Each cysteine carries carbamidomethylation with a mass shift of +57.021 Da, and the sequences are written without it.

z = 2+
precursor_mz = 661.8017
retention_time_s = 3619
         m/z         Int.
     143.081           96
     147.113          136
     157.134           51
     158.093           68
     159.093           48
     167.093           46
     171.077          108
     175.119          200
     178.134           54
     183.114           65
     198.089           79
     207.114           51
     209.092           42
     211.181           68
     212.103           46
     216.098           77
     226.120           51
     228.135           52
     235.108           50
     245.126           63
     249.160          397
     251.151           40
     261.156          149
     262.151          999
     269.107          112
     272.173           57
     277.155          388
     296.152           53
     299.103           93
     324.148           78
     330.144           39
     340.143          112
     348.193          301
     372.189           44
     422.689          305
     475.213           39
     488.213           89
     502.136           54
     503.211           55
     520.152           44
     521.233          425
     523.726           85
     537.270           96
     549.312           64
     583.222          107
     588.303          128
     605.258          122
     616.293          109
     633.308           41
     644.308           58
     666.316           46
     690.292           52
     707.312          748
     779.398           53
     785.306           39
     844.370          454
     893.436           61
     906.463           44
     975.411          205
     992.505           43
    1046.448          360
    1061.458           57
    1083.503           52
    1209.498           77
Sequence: IYAMHWGSDSR
ID confidence: near certain
Chemical formula: C58H83N17O17S
Calculated mass: 1321.5874 Da
Precursor mass error: +1.1 ppm
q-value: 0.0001
Precursor neutral mass: 1321.589 Da
Order not shown by the fragments: G7-D9
Assigned peaks: 158.09 = y1-NH3 | 159.09 = immonium W | 175.12 = y1 | 207.11 = int YA-CO | 235.11 = int YA | 245.13 = y2-NH3 | 249.16 = a2 | 262.15 = y2 | 269.11 = int MH | 277.16 = b2 | 296.15 = int HW-CO | 324.15 = int HW | 340.14 = int AMH | 348.19 = b3 | 422.69 = y7(2+) | 488.21 = y8(2+) | 503.21 = int YAMH | 521.23 = y5 | 523.73 = y9(2+) | 605.26 = y10(2+) | 616.29 = b5 | 707.31 = y6 | 844.37 = y7 | 975.41 = y8 | 1046.45 = y9 | 1061.46 = b9

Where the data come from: Sampled organism(s): Bombyx mori. Experimental condition: material: whole animal; time: egg, freshly laid (white); stage: egg. The proteins underwent trypsin digestion. MS2 spectra: HCD, acquired on Orbitrap Exploris 480.